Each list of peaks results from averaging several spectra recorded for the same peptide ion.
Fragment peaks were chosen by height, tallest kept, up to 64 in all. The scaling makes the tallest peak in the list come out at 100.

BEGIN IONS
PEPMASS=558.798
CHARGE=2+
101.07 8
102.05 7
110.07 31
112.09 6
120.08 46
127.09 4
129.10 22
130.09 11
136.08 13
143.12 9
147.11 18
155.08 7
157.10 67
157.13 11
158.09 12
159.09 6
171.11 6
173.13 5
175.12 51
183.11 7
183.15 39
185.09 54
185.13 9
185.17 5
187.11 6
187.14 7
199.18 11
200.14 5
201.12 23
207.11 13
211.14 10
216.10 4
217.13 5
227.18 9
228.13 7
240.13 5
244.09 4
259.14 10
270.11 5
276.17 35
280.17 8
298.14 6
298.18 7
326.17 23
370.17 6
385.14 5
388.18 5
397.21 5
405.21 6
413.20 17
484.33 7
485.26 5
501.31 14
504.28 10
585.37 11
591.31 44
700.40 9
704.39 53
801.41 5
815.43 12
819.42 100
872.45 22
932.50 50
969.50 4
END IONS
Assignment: SPIDLSVETR, probability 99%
Mods: none; Explained intensity: 63%; Order not shown by the fragments: S1-P2
Fragment assignments: imm(E) 102.05, imm(R-NH3) 112.09, a2 157.10, y1-NH3 158.09, internal LS-CO 173.13, y1 175.12, internal LS-H2O 183.11, internal PI-CO 183.15, b2 185.09, internal SV 187.11, internal LS 201.12, internal PI 211.14, y2-NH3 259.14, y2 276.17, b3-H2O 280.17, b3 298.18, internal PID 326.17, y3-NH3 388.18, y3 405.21, b4 413.20, y4 504.28, y5 591.31, y6 704.39, y7-H2O 801.41, y7 819.42, y8 932.50

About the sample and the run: Organism of origin: Escherichia coli. Fragmentation mode: HCD.